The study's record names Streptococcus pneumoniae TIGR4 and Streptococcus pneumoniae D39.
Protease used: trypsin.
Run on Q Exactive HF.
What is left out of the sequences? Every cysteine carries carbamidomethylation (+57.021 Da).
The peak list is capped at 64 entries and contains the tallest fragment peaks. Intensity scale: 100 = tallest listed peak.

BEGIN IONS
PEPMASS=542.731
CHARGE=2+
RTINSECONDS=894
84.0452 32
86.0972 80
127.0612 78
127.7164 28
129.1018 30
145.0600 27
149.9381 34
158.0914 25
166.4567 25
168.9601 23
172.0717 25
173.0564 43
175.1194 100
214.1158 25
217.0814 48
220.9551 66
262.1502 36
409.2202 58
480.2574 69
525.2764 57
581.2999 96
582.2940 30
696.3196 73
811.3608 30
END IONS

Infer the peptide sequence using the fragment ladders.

The 2+ precursor at m/z 542.731 corresponds to a neutral mass of 1083.447 Da.

With water plus a proton (19.018) as the starting point, the y ladder from the C-terminus reads:
y1 175.1194: +156.1016 = R
y2 262.1502: +87.0308 = S
y3 409.2202: +147.0700 = F
y4 480.2574: +71.0372 = A
y5 581.2999: +101.0425 = T
y7 811.3608: +230.0609 = maybe D + D
Interval from the last y ion to the full peptide (MH+): 273.09 = a gap consistent with S + W

Together the steps give (273.09 Da)(230.0609 Da)TAFSR, with each open stretch written as its mass.

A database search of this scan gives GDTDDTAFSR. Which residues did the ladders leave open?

The gap of 273.09 is GDT, calculated 273.096.
The gap of 230.0609 is DD, calculated 230.054.
Calculated mass 1083.447 Da; observed 1083.447 Da.

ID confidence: high
Explained peaks: 175.1194 (y1), 262.1502 (y2), 409.2202 (y3), 480.2574 (y4), 581.2999 (y5), 811.3608 (y7), 173.0564 (b2), 158.0914 (y1-NH3), 145.0600 (a2), 217.0814 (int(DT))